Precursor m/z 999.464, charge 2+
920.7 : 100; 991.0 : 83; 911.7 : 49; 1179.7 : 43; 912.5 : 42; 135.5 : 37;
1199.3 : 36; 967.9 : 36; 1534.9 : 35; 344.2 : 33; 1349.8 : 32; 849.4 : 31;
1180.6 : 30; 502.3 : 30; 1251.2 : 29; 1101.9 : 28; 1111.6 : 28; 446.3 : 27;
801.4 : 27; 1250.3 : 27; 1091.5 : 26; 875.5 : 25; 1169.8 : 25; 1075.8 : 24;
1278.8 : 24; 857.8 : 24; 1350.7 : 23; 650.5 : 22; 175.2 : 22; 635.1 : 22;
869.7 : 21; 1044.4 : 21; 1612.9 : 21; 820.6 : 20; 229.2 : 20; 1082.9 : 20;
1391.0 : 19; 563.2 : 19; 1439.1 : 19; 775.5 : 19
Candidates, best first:
  SAPMDFAVNTYMSHTGIR 90%
Chemical formula: C86H132N24O27S2 | Cleavages seen: 7 of 17 | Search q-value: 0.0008 | Neutral mass: 1996.913 Da | Order not shown by the fragments: S1-A2, P3-D5, N9-H14, T15-I17
Peaks accounted for: 175.2 is y1, 446.3 is y4, 1179.7 is y10, 1278.8 is y11, 1349.8 is y12, 920.7 is y16++, 502.3 is b5, 911.7 is y16-H2O++, 1534.9 is b14-H2O, 801.4 is y7 or b8-H2O, 1180.6 is y10 isotope, 1350.7 is y12 isotope

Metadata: Taxon: Mus musculus. Sample details: strain: Swiss; material: brain synaptic membrane fraction; time: postnatal day 15; extract: immunoprecipitation, on-bead tryptic digest. The protein sample was treated with trypsin for digestion. Fragmentation was carried out by HCD, with Orbitrap Fusion Lumos as the instrument. Low-resolution MS/MS; allow 0.5 m/z on fragment masses.